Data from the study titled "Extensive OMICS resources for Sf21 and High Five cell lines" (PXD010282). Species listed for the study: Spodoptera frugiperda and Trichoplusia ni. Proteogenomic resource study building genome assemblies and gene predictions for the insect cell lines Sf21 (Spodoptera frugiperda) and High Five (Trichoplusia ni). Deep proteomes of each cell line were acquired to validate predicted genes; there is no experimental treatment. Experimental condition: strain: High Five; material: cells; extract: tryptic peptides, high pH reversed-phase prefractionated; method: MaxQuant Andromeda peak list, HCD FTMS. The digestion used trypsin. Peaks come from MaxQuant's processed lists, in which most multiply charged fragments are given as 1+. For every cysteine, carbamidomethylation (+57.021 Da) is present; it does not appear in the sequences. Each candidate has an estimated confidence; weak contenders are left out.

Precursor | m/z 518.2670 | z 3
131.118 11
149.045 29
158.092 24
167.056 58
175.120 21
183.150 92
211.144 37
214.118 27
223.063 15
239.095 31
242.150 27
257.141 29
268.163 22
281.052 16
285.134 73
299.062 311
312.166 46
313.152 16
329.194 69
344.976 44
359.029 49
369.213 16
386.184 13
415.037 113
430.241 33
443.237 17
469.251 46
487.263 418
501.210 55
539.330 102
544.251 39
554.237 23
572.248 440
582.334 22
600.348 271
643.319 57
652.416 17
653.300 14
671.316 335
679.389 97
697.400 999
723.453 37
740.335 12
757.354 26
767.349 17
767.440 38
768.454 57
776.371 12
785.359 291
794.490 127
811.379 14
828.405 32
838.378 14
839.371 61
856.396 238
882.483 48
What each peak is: y1 +R 175.120 | y3 +PG 329.194 | y4 +T 430.241 | y5 +G 487.263 | y6 +L 600.348 | y7 +P 697.400 | y9 +NA 882.483 | b2 +HF 285.134 | b3 +T 386.184 | b4 +D 501.210 | b5 +A 572.248 | b6 +V 671.316 | b7 +N 785.359 | b8 +A 856.396 | y1-NH3 158.092 | y3-NH3 312.166 | y5-H2O 469.251 | y6-H2O 582.334 | y7-H2O 679.389 | b5-H2O 554.237 | b6-H2O 653.300 | b7-H2O 767.349 | b8-H2O 838.378 | b8-NH3 839.371 | a2 257.141 | a5 544.251 | a6 643.319 | a8 828.405 | internal PL-CO 183.150 | internal PL 211.144 | internal VN 214.118 | internal GTPG 313.152 | internal PLGT 369.213
Putative peptide: HFTDAVNAPLGTPGR
Estimated confidence: 99%
PTMs: none
Molecular formula: C68H105N21O21
Precursor mass error: -0.1 ppm
Backbone bonds with an ion: 12 of 14
Protein match: Vinculin (LOC113497872, A0A7E5VYM8)
Protein positions: 498-512
Protein's organism: Trichoplusia ni
Neutral mass: 1551.779 Da
Order not shown by the fragments: H1-F2, P13-G14